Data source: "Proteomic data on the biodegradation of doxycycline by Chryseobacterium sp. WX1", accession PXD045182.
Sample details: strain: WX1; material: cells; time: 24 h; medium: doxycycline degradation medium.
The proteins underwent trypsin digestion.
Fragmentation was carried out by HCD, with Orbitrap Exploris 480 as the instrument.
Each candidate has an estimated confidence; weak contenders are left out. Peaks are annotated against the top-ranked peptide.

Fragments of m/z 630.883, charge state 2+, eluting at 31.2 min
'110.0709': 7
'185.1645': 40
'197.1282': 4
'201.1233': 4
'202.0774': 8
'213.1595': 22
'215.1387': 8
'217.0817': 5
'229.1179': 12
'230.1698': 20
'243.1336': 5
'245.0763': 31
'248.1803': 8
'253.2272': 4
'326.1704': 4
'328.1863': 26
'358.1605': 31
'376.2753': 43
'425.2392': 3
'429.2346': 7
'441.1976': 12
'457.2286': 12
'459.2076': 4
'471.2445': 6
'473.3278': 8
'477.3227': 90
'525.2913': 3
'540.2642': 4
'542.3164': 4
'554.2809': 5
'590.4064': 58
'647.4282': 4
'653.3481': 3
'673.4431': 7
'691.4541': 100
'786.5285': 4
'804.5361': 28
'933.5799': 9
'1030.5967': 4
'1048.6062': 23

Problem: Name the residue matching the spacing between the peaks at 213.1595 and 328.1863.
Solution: The spacing of 115.0268 matches aspartate (D), whose residue mass is 115.0269.

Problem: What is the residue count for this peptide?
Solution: Residues: 9.

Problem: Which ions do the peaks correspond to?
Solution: [(376.2753, "y1"), (477.3227, "y2"), (590.4064, "y3"), (691.4541, "y4"), (804.5361, "y5"), (933.5799, "y6"), (1048.6062, "y7"), (213.1595, "b2"), (328.1863, "b3"), (457.2286, "b4"), (673.4431, "y4-18"), (786.5285, "y5-18"), (1030.5967, "y7-18"), (653.3481, "b6-18"), (185.1645, "a2"), (429.2346, "a4"), (197.1282, "int(LT-18)"), (201.1233, "int(LD-28)"), (215.1387, "int(LT)"), (217.0817, "int(DE-28)"), (229.1179, "int(LD)"), (243.1336, "int(EL)"), (245.0763, "int(DE)"), (358.1605, "int(LDE)"), (459.2076, "int(DELT)"), (471.2445, "int(LDEL)"), (230.1698, "intact tag")]

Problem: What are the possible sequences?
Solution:
  VLDELTLTK(+229.16) (0.99)

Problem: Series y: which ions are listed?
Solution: y1, y2, y3, y4, y5, y6 and y7.

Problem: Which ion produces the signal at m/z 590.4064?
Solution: m/z 590.4064 is due to y3, that is, the last 3 residues (LTK), charge 1+.

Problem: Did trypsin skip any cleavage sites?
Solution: There are none.